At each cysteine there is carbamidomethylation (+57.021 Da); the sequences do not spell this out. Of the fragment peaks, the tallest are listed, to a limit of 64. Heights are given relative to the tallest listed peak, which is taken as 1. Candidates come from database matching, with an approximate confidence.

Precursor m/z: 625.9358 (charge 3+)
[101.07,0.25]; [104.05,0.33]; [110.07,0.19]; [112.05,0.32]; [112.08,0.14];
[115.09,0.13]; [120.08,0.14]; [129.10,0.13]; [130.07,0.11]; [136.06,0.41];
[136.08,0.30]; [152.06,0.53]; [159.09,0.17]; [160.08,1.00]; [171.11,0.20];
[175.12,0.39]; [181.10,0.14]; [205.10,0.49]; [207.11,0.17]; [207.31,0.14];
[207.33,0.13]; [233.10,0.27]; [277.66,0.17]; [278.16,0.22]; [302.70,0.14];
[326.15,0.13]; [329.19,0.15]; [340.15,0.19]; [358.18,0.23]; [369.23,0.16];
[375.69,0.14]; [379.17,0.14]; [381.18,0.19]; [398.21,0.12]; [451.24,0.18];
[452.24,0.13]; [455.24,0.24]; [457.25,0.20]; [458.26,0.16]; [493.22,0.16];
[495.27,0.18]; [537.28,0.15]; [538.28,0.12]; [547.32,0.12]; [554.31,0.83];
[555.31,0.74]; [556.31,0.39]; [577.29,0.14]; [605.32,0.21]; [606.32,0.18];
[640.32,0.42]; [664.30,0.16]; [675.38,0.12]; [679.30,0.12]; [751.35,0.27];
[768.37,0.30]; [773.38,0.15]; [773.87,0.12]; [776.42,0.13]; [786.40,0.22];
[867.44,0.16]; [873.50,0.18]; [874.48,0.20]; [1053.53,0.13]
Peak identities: 175.12 = y1; 329.19 = y3; 773.87 = y14(2+); 233.10 = b2; 398.21 = y4-H3PO4; 455.24 = y5-H3PO4; 664.30 = y6-NH3; 640.32 = y7-H3PO4; 867.44 = y9-H3PO4; 1053.53 = y10-H3PO4; 205.10 = a2; 104.05 = M immonium; 110.07 = H immonium; 159.09 = W immonium
Proposed peptide: MTPSGHNWVQGQGS[Phospho]GPR, near certain, 99%
Calculated monoisotopic mass: 1874.7883 Da
Order not shown by the fragments: M1-T2, S4-S14, G15-P16

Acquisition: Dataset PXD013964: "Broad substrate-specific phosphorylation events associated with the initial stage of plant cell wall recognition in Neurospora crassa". The biological source of the sample is Neurospora crassa. Experimental condition: strain: FGSC 2489; genotype: wild type; medium: Vogel's salts, pre-grown on 2% sucrose; treatment: D-galacturonic acid + L-rhamnose; dose: 1 mM each; time: 2 minute; extract: IMAC phosphopeptide enrichment. Acquisition was done on Q Exactive. Expect fragment mass errors of up to 0.5 m/z.